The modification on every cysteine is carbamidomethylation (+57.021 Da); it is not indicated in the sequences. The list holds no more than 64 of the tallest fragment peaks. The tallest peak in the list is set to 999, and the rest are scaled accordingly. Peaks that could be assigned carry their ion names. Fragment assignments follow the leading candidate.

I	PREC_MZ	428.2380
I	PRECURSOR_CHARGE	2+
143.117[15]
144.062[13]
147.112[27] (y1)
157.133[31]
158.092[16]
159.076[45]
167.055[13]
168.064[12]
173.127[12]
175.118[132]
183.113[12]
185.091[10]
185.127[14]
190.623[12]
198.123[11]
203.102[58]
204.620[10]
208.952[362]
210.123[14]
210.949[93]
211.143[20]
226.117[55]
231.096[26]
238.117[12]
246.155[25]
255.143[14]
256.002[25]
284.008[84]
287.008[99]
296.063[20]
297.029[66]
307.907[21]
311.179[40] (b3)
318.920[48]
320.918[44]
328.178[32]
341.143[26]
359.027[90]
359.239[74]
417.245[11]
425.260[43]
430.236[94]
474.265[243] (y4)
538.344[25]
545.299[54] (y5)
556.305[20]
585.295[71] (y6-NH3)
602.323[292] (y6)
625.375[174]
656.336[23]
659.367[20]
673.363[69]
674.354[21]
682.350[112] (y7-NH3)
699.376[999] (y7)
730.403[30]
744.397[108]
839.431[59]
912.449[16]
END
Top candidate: RPGAPE(+14.02)SK
Reliability: 0.70
Also possible: RPGAPESK(+14.02) (0.20); anything else (0.10)
From protein: HLA class II histocompatibility antigen gamma chain (CD74, P04233) | Protein positions: 36-43 | Organism: Homo sapiens | Observed mass: 854.461 Da

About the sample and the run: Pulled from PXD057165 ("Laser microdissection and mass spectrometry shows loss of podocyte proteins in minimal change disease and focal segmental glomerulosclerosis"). The sample was prepared from Homo sapiens. The sample was digested using trypsin. Instrument of acquisition: Q Exactive.